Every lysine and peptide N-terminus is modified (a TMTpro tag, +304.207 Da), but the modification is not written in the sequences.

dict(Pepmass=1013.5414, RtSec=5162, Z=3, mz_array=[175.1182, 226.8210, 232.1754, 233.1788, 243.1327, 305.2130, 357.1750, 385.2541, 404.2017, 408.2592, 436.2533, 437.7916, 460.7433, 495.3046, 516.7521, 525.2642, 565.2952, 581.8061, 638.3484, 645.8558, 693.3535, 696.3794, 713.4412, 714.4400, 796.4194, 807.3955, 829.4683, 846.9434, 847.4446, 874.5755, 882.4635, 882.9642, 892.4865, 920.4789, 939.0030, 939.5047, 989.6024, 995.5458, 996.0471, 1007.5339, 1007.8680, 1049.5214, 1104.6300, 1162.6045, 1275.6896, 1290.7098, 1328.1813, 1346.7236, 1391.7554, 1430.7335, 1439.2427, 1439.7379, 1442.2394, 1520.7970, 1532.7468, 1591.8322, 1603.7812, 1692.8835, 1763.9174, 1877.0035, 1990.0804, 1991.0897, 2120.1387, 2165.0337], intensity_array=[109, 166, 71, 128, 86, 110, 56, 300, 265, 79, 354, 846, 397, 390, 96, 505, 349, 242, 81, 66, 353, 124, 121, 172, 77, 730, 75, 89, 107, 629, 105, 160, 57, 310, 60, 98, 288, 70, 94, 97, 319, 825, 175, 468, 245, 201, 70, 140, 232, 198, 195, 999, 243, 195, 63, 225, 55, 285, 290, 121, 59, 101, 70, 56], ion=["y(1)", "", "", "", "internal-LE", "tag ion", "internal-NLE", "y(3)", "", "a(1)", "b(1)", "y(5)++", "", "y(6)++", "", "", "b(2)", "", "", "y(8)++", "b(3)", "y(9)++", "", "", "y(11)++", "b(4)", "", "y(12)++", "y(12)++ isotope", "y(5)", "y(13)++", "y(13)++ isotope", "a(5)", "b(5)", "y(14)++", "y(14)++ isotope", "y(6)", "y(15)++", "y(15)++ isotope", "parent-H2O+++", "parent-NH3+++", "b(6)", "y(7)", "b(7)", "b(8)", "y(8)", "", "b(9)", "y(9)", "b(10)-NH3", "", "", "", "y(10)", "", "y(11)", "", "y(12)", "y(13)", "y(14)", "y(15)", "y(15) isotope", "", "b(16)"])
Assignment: MEQNLELLATAETWDN(deam)GKPIR, 99%
Modified residues: deamidation on N16; Precursor error: -0.5 ppm; Intensity explained: 72%; Bond coverage: 18 of 20; Measured neutral mass: 3037.602 Da; Order not fixed by the main ion series: G17-K18, P19-I20

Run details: Protein cleavage by trypsin. Mass spectrometer used: Orbitrap Fusion Lumos.